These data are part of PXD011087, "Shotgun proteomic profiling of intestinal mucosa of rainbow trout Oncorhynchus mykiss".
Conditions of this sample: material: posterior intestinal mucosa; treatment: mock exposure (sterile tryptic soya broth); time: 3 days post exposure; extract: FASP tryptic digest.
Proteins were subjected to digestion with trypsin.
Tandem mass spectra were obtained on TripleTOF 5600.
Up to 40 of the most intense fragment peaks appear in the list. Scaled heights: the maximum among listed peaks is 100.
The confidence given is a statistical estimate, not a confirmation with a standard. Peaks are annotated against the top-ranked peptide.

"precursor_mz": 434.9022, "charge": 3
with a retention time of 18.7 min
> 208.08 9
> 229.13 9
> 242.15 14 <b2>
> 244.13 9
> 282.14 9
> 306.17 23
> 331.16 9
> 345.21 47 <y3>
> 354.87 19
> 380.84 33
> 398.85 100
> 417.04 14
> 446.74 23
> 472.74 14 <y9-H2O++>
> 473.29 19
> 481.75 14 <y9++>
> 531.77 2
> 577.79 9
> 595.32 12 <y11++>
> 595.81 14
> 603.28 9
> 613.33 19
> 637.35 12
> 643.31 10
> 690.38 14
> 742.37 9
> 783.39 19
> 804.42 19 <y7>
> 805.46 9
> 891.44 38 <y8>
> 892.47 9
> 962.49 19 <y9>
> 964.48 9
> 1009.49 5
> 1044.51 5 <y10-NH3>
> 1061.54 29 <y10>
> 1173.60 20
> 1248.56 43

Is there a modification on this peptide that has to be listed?
Modifications to report: none.

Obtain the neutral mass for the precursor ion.
With 1.00728 as the proton mass, (m/z − 1.00728) × 3 = 1301.685 Da.

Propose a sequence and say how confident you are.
{"IQVASDTDKPTK": "99%"}

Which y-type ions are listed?
y3, y7, y8, y9, y10 and y11.

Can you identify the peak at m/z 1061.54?
The m/z 1061.54 peak is y10, meaning the last 10 residues (VASDTDKPTK), charge 1+.

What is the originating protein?
Collagen, type XII, alpha 1b (A0A8C7UMG7), residues 56 to 67 (other genes whose proteins hold it: 8).

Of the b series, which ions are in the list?
b2.